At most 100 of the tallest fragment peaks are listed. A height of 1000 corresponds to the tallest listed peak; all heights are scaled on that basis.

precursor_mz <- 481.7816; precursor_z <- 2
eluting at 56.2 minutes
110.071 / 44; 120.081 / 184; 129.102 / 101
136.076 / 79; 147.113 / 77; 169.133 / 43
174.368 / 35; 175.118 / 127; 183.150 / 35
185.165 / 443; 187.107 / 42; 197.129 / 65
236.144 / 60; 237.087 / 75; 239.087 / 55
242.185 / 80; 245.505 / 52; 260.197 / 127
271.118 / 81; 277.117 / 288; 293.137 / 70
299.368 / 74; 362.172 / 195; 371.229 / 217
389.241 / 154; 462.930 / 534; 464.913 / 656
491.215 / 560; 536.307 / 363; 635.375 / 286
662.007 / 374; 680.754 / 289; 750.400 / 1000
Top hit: VLDVFEIK [very strong]
Modifications: none
Calculated monoisotopic mass: 961.5484 Da
Share of listed intensity explained: 59%
Bond coverage: 6 of 7
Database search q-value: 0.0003
Protein match: Dynamin-related GTPase (CHLRE_05g245950v5, A0A2K3DS62)
Residues: 362-369
Organism: Chlamydomonas reinhardtii
Observed mass: 961.549 Da
Order not shown by the fragments: V1-L2
Ion assignments: 750.400 [y6+]; 491.215 [int. DVFE]; 185.165 [a2+]; 536.307 [y4+]; 277.117 [int. FE]; 635.375 [y5+]; 371.229 [y3-H2O+]; 362.172 [int. DVF]; 120.081 [imm F]; 389.241 [y3+]; 260.197 [y2+]; 129.102 [y1-H2O+]; 242.185 [y2-H2O+]; 147.113 [y1+]

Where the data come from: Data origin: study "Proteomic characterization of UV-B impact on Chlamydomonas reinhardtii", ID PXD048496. Source species: Chlamydomonas reinhardtii. Cells disrupted with glass beads; membrane-enriched pellet solubilized in SDS/Laemmli, stacked in NuPAGE gel, in-gel trypsin digestion; nanoLC-MS/MS on a C18 column with 120-min gradient, Q Exactive HF, label-free. Experimental condition: material: cells, membrane-enriched pellet; treatment: UV-B; time: 16 h; medium: High Salt Medium. enzyme=trypsin. Which instrument? Q Exactive HF.